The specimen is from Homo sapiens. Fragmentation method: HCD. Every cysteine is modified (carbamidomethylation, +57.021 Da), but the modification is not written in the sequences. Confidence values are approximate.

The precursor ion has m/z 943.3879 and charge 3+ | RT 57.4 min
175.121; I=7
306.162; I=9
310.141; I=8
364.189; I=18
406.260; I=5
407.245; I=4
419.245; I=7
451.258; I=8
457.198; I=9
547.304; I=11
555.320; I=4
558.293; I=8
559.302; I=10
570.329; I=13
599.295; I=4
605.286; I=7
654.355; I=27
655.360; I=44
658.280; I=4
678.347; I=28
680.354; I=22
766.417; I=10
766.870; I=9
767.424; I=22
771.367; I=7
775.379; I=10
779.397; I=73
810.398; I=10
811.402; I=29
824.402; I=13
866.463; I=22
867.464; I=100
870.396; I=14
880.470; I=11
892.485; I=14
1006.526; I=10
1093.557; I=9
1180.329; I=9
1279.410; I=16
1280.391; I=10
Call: [Acetyl]-CCNDEGLECVPTEESNITMQIMR
Confidence: 0.90
Next best: nothing close
PTMs: acetylation on the N-terminus
Explained intensity: 30%
Cleavages seen: 10 of 22
From protein: Vascular endothelial growth factor A, long form (VEGFA, P15692)
Residues: 266-288
Organism: Homo sapiens
Precursor neutral mass: 2827.142 Da
Labelled peaks:
| m/z | ion |
|---|---|
| 175.121 | y1 +R |
| 306.162 | y2 +M |
| 419.245 | y3 +I |
| 547.304 | y4 +Q |
| 678.347 | y5 +M |
| 779.397 | y6 +T |
| 892.485 | y7 +I |
| 1006.526 | y8 +N |
| 1093.557 | y9 +S |
| 775.379 | y13++ |
| 766.870 | y13-NH3++ |
| 457.198 | PTEE internal |